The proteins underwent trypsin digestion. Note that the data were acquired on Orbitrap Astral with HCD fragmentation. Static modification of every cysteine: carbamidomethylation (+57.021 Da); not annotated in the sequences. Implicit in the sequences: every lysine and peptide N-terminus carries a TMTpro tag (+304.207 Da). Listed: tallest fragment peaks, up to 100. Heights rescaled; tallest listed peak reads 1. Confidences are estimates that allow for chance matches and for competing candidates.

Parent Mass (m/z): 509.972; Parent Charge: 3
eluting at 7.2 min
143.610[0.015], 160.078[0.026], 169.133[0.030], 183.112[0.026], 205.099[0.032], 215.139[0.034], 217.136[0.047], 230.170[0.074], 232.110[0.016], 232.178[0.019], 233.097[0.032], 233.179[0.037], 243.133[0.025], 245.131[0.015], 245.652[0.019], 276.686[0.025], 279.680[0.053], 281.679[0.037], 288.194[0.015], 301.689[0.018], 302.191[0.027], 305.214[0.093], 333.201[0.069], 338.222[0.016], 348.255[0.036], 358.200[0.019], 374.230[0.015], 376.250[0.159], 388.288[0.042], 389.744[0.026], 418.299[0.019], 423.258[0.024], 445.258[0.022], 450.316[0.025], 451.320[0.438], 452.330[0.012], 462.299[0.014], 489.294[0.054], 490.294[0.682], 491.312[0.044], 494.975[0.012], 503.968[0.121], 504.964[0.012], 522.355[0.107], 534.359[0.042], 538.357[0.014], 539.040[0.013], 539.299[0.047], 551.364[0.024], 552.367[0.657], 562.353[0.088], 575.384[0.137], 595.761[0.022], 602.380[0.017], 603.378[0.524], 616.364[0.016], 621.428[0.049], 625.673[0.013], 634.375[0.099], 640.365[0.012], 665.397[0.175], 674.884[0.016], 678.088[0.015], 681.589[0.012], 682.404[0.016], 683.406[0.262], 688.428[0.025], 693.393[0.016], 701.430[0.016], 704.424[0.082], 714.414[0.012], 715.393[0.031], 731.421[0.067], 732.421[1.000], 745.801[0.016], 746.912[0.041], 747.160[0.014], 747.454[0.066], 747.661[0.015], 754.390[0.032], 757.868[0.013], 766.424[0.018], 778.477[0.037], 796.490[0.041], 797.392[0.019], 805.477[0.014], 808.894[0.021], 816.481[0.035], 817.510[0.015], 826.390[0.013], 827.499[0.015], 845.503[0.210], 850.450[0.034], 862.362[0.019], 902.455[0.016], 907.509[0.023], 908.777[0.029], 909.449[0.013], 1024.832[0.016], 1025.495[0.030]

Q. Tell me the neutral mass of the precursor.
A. Take the m/z, subtract 1.00728, multiply what remains by 3, and you get 1526.894 Da.

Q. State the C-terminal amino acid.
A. Lysine, K.

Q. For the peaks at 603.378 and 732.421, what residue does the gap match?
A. Measured gap 129.043 versus residue mass 129.043: a match to glutamate (E).

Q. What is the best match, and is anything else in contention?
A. ANLEIMTK (99%)

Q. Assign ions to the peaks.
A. {"MT-CO internal": 205.099, "LE-CO internal": 215.139, "IM-CO internal": 217.136, "MT internal": 233.097, "LE internal": 243.133, "IM internal": 245.131, "y2 2+": 276.686, "whole tag": 305.214, "y3-H2O 2+": 333.201, "a1": 348.255, "b1": 376.250, "y4-H2O 2+": 389.744, "y1": 451.320, "a2": 462.299, "b2": 490.294, "parent-H2O 3+": 503.968, "y2-H2O": 534.359, "y2": 552.367, "a3": 575.384, "b3": 603.378, "y3-H2O": 665.397, "y3": 683.406, "a4": 704.424, "b4-H2O": 714.414, "b4-NH3": 715.393, "b4": 732.421, "y4-H2O": 778.477, "y4": 796.490, "a5": 817.510, "b5-H2O": 827.499, "b5": 845.503}

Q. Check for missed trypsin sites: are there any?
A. None.

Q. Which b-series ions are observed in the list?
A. b1, b2, b3, b4 and b5.

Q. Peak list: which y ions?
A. y1, y2, y3 and y4.